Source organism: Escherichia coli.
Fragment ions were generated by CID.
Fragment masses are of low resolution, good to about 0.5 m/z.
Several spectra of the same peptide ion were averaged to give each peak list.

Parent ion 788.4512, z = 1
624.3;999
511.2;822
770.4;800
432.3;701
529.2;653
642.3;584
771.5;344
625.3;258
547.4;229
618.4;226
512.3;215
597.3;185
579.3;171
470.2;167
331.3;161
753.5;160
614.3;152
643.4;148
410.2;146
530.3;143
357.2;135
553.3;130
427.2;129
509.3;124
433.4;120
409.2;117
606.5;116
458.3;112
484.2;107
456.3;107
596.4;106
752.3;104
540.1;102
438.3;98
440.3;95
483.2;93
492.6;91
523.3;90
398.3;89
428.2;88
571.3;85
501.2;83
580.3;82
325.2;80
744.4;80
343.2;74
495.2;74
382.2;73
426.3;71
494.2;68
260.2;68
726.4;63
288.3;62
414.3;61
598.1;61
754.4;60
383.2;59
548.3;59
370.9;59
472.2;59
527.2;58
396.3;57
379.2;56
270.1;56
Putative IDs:
* GLADTALK (very strong, 99%)
Modifications: none | Order taken from the database: G1-L2
Interpreted peaks:
y3: 331.3
y4: 432.3
y5: 547.4
y6: 618.4
b4: 357.2
b5: 458.3
b6: 529.2
b7: 642.3
b5-H2O: 440.3
b6-H2O: 511.2
b7-H2O: 624.3
precursor-H2O: 770.4
y4 13C: 433.4
b6-H2O 13C: 512.3
b6 13C: 530.3
y5 13C: 548.3
b7-H2O 13C: 625.3
b7 13C: 643.4